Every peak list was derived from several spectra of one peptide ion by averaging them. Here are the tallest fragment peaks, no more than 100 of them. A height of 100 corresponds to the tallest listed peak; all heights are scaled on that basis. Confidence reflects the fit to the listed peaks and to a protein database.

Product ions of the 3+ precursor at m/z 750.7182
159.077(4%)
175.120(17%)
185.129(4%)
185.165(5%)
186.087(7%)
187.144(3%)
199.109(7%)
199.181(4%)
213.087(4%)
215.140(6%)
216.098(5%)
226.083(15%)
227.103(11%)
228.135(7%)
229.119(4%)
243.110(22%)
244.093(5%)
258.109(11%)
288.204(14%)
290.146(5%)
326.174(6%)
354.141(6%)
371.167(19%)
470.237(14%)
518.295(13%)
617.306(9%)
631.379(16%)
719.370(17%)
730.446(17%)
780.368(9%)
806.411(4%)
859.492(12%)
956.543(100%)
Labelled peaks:
m/z 175.12: y1
m/z 288.20: y2
m/z 518.30: y4
m/z 631.38: y5
m/z 730.45: y6
m/z 859.49: y7
m/z 956.54: y8
m/z 243.11: b2
m/z 371.17: b3
m/z 470.24: b4
m/z 617.31: b5
m/z 780.37: b6
m/z 226.08: b2-NH3
m/z 354.14: b3-NH3
m/z 159.08: internal GT
m/z 187.14: internal LT-CO
m/z 199.11: internal PE-CO
m/z 215.14: internal LT
m/z 216.10: internal N(+0.98)Q-CO
m/z 227.10: internal PE
m/z 228.14: internal QV
m/z 229.12: internal EV
m/z 244.09: internal N(+0.98)Q
m/z 326.17: internal PEV
Assignment: NQQVFYIGTN(+0.98)QPEVLTEIR 0.99
Theoretical neutral mass: 2249.1328 Da | Share of listed intensity explained: 85% | Bonds covered: 12 of 18 | From protein: Quinone-dependent D-lactate dehydrogenase (dld, P06149) | Position in protein: 275-293 | Taxon: Escherichia coli

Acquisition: The origin of the sample is Escherichia coli. The fragmentation method was HCD.